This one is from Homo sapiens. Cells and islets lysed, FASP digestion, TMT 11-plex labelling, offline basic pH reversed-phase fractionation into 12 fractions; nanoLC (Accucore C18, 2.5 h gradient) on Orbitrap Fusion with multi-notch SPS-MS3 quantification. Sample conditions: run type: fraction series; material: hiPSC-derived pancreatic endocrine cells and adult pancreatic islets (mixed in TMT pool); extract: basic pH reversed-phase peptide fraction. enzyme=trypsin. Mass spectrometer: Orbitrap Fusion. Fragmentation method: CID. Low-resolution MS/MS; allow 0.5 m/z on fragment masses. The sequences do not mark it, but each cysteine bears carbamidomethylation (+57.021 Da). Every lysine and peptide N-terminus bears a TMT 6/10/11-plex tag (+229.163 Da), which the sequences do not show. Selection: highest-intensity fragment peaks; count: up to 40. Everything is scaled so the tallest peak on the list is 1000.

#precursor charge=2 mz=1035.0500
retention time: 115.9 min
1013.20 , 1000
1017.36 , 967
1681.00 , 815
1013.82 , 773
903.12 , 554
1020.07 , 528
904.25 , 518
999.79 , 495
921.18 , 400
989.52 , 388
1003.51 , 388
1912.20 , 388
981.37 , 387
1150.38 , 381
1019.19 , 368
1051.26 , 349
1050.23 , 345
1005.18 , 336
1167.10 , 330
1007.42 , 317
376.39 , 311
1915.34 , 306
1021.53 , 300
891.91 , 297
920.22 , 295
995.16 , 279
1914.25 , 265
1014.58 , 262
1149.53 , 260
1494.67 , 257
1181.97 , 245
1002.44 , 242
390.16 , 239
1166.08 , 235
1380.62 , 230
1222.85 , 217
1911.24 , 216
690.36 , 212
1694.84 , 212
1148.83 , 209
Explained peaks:
| m/z | ion |
|---|---|
| 690.36 | y4 |
| 903.12 | y7 +GGV |
| 1050.23 | y8 +F |
| 1149.53 | y9 +V |
| 390.16 | b1 +C |
| 920.22 | b6 |
| 1019.19 | b7 +V |
| 1166.08 | b8 +F |
Sequence: CPSCSVVFGGVNSIK
P(correct): 90%
Close rivals: none
Mods: only the fixed ones; Molecular formula: C84[13C]8H151N21[15N]2O26S2; Monoisotopic mass: 2068.0851 Da; Explained intensity: 17%; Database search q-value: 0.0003; Taxon: Homo sapiens; Observed mass: 2068.085 Da